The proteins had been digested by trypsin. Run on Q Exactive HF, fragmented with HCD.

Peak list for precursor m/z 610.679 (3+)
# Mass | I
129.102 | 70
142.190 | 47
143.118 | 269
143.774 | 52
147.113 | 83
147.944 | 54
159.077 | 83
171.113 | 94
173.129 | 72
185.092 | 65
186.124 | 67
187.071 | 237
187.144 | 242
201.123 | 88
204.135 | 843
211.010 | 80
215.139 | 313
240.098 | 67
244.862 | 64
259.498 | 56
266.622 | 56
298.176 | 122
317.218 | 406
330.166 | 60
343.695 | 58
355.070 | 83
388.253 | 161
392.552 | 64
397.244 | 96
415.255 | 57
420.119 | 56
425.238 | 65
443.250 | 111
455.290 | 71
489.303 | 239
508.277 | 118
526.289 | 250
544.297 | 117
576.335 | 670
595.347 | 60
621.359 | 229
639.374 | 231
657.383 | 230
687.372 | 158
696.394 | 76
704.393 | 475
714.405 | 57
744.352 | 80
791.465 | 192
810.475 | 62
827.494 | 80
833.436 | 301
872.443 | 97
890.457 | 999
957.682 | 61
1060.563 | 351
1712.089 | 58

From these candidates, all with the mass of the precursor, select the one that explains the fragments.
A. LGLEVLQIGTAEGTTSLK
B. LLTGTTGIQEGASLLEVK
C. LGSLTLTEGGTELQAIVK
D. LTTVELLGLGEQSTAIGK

D (LTTVELLGLGEQSTAIGK). Tally of matched b and y ions: 2 for A, 1 for B, 2 for C and 15 for D.

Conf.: 99%
Assigned peaks: 129.10 = y1-H2O, 143.12 = internal LG-CO, 147.11 = y1, 159.08 = internal GE-CO, 171.11 = internal LG, 173.13 = internal TV-CO, 186.12 = y2-H2O, 187.07 = internal GE, 187.14 = a2, 201.12 = internal TV, 204.14 = y2, 215.14 = b2, 298.18 = b3-H2O, 317.22 = y3, 330.17 = internal TVE, 343.70 = y7-H2O 2+, 388.25 = y4, 397.24 = b4-H2O, 415.26 = b4, 443.25 = internal TVEL, 489.30 = y5, 526.29 = b5-H2O, 544.30 = b5, 576.34 = y6, 639.37 = b6-H2O, 657.38 = b6, 687.37 = y7-NH3, 704.39 = y7, 827.49 = b8, 833.44 = y8, 872.44 = y9-H2O, 890.46 = y9, 1060.56 = y11